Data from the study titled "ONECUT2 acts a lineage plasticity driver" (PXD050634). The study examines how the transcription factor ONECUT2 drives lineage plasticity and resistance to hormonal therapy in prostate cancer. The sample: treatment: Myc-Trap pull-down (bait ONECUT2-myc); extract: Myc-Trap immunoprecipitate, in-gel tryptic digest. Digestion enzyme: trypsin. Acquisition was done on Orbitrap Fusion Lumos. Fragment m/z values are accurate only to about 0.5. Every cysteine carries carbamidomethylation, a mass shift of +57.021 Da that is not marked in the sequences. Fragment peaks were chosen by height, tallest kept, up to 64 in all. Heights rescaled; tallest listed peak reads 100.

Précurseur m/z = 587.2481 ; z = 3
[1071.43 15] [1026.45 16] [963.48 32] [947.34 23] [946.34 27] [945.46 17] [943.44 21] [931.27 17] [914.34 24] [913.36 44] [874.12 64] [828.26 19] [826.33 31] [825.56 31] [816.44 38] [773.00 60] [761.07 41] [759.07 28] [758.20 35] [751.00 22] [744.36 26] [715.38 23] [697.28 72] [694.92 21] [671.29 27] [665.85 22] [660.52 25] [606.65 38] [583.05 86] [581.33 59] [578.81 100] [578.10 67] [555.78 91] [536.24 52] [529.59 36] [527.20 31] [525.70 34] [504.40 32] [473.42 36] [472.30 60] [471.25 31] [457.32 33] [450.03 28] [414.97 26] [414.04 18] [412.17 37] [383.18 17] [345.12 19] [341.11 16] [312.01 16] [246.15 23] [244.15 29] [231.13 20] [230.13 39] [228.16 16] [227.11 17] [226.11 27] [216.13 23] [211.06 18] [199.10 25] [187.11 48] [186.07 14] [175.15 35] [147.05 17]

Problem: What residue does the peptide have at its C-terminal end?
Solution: Arginine, written R.

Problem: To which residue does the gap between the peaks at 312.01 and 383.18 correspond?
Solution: Between the peaks lies a gap of 71.17, matching alanine (A), for which the residue mass is 71.04.

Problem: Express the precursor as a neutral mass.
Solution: Neutral mass = 3 × (m/z − 1.00728) = 1758.722 Da.

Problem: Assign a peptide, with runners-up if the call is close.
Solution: QENGMESASEGQEAHR
Estimated confidence: 99%

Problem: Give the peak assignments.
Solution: 175.15 -> y1; 230.13 -> a2; 312.01 -> y2; 383.18 -> y3; 457.32 -> y8++; 536.24 -> y10++; 581.33 -> precursor-H2O+++; 671.29 -> b6-H2O; 694.92 -> y13++; 697.28 -> y6; 816.44 -> y15++; 913.36 -> y8; 914.34 -> y8 isotope; 1071.43 -> y10

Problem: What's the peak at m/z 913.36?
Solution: At m/z 913.36: y8, corresponding to the last 8 residues (SEGQEAHR), charge 1+.

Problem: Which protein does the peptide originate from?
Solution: Homeobox protein SIX4 (SIX4, Q9UIU6), residues 18 to 33.

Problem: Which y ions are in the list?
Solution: y1, y2, y3, y6, y8, y10, y13 and y15.